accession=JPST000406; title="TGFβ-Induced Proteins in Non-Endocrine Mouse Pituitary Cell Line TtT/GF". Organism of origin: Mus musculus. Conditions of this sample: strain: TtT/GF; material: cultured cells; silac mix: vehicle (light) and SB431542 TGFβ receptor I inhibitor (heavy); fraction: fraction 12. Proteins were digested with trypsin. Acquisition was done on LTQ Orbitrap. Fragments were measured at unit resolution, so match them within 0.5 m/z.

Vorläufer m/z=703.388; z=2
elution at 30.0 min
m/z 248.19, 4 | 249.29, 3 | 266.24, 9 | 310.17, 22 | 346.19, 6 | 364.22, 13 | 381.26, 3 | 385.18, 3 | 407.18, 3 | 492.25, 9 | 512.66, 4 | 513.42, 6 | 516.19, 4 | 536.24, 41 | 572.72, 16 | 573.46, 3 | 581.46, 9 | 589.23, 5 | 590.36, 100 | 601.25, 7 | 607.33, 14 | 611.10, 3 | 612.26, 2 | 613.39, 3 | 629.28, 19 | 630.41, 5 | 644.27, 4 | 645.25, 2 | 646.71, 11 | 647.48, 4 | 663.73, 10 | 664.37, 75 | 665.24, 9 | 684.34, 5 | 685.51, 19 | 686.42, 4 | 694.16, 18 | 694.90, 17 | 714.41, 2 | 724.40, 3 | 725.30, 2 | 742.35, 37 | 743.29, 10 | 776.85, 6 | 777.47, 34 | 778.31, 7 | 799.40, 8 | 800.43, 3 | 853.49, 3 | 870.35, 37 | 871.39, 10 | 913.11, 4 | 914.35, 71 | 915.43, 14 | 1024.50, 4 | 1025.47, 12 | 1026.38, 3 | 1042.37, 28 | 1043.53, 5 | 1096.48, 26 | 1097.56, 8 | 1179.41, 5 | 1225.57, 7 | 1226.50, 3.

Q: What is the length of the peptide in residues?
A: Residue count: 12.

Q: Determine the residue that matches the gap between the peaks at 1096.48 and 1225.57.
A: The gap is 129.09, which matches glutamate (E), residue mass 129.04.

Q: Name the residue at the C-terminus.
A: That is arginine (R).

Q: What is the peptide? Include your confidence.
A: ILHQHLGAPEER[Label:13C(6)] (confidence 0.99)

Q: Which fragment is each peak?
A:
y2 310.17
b3-18 346.19
b3 364.22
b4 492.25
y4 536.24
y10-18^2 581.46
y5-18 589.23
y10^2 590.36
a5 601.25
y5 607.33
b5 629.28
b5 iso1 630.41
y11^2 646.71
y6 664.37
y6 iso1 665.24
p-18^2 694.16
a6 714.41
b6-18 724.40
b6 742.35
b6 iso1 743.29
y7 777.47
y7 iso1 778.31
b7 799.40
b7 iso1 800.43
b8-17 853.49
b8 870.35
b8 iso1 871.39
y8 914.35
y8 iso1 915.43
y9-18 1024.50
y9-17 1025.47
y9-17 iso1 1026.38
y9 1042.37
y9 iso1 1043.53
b10 1096.48
b10 iso1 1097.56
y10 1179.41
b11 1225.57
b11 iso1 1226.50

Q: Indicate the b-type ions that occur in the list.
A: b3, b4, b5, b6, b7, b8, b10 and b11.

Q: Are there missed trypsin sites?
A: Missed sites: 0.

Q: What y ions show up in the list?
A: y2, y4, y5, y6, y7, y8, y9, y10 and y11.

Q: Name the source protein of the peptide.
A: Myoferlin (Myof, Q69ZN7), residues 1702 to 1713.